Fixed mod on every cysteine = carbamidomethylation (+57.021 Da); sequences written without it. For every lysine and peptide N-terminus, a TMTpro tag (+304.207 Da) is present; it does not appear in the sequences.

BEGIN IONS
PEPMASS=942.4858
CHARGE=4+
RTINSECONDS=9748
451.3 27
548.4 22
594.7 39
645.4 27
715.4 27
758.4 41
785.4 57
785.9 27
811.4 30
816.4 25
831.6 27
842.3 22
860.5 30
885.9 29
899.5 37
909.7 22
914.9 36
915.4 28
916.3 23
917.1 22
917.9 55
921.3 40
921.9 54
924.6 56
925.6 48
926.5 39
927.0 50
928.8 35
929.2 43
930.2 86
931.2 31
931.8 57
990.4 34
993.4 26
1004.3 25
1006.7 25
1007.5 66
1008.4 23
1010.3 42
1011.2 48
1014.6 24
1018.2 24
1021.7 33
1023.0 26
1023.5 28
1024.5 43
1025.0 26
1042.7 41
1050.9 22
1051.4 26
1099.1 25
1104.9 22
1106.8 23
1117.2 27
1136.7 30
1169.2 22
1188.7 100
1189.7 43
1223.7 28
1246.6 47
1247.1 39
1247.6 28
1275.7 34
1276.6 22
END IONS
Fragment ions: y6 at 715.4 | y7 at 816.4 | y10 at 1188.7 | y11 at 1275.7 | b6 at 899.5 | b16 2+ at 1023.0 | b17 2+ at 1051.4 | b20 2+ at 1246.6 | b17-H2O 2+ or y18 2+ at 1042.7 | y10 isotope at 1189.7 | y11 isotope at 1276.6
Interpretation: SGSISYTELQQALSQM[+15.9949]GYNLSPQFTQLLVSR
Estimated confidence: 0.60
Observed mass: 3765.914 Da

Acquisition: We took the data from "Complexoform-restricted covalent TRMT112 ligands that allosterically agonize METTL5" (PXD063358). Derived from Homo sapiens. Sample details: strain: Ramos; material: cells; extract: streptavidin enrichment of probe-labelled proteins (protein-directed ABPP); method: TMT multiplex, MS3, Orbitrap; multiplexed conditions: DMSO or competitors FWG-1A, FWG-1B, FWG-2A, FWG-2B (50 µM, 3 h) followed by alkyne probes FWG-3A, FWG-3B, FWG-4A, FWG-4B (10 µM, 1 h); fraction: 10. The digesting enzyme was trypsin. Ion dissociation was performed by CID. Expect fragment mass errors of up to 0.5 m/z.